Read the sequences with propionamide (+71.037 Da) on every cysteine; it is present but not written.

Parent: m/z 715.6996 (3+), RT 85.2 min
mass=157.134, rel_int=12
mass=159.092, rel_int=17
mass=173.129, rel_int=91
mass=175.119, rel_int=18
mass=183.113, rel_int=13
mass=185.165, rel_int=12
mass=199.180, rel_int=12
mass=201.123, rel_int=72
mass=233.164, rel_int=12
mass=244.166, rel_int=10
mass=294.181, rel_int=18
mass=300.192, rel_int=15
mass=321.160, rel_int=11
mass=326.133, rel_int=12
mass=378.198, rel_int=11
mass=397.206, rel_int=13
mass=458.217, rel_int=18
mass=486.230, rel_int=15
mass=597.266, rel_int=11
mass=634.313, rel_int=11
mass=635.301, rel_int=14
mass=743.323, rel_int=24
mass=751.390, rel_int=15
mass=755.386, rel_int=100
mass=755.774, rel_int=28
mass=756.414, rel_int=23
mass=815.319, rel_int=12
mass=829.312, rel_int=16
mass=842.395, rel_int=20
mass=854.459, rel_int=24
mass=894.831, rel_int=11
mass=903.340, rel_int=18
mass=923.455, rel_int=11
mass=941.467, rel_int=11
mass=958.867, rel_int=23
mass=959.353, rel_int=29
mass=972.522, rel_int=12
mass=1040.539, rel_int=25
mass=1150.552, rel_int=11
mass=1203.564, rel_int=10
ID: TVVFDTGSANLWVPSIHCK, 0.90
PTMs: only the fixed ones; Molecular formula: C97H149N25O28S; Mass error: +2.1 ppm; Matched intensity: 48%; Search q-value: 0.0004; Neutral mass: 2144.077 Da; Order not shown by the fragments: T1-V2, F4-L11, P14-I16, C18-K19
Peaks accounted for: W immonium at 159.092, a2 at 173.129, b2-18 at 183.113, b2 at 201.123, b3 at 300.192, y2 at 321.160, y6(2+) at 378.198, y3 at 458.217, y6 at 755.386, y7 at 854.459, y16(2+) at 923.455, y8 at 1040.539

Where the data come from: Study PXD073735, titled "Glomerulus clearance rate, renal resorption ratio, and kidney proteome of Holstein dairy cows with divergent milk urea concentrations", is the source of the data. Sample species: Bos taurus. Experimental condition: strain: German Holstein; material: kidney cortex and medulla; medium: total mixed ration, 15% crude protein. Digestion of the proteins employed trypsin. The experiment used Q Exactive HF as its mass spectrometer.